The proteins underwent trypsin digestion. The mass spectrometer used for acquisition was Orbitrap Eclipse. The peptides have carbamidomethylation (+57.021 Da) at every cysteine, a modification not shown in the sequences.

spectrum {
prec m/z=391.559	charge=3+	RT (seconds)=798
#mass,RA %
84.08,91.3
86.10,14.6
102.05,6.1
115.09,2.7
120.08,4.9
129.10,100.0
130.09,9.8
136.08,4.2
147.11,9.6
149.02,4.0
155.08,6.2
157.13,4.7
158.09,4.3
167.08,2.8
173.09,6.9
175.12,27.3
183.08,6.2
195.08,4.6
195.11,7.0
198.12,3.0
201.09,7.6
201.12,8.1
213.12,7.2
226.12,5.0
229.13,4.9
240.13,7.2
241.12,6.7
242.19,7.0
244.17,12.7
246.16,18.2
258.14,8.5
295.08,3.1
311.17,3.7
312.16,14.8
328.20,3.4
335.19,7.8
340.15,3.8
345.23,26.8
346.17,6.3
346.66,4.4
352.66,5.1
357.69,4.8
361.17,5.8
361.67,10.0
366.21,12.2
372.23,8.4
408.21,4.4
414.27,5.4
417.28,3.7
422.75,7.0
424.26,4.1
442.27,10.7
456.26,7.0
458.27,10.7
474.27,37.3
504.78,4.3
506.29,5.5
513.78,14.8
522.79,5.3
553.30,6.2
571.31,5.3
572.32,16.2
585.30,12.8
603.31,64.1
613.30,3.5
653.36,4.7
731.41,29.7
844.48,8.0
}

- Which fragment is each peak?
  84.08  imm(K-NH3)
603.31  y5
474.27  y4
731.41  y6
175.12  y1
345.23  y3
246.16  y2
312.16  b3-NH3
513.78  y9-H2O^2
86.10  imm(L/I)
585.30  y5-H2O
366.21  y6^2
442.27  b4
458.27  y8^2
258.14  b2
844.48  y7
201.09  internal EA
213.12  b4-NH3^2
240.13  b2-H2O
456.26  y4-H2O
242.19  internal LK
422.75  y7^2
173.09  internal EA-CO
241.12  b2-NH3
183.08  internal EA-H2O
102.05  imm(E)
414.27  a4
522.79  y9^2
229.13  y2-NH3
357.69  y6-NH3^2
158.09  y1-NH3
424.26  b4-H2O
311.17  b3-H2O
328.20  y3-NH3

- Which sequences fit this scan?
  KEALKEEVAR
How sure: 0.99
Could also be: none in contention

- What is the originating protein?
  Uncharacterized protein (KIW84_073092, A0A9D4ZWU9, Pisum sativum), residues 124 to 133.

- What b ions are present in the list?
  b2 and b4.

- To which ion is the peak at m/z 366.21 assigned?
  The signal at m/z 366.21 corresponds to y6^2, namely the last 6 residues (KEEVAR), charge 2+.

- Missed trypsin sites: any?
  Yes, 2; the enzyme did not cut after K1 and K5.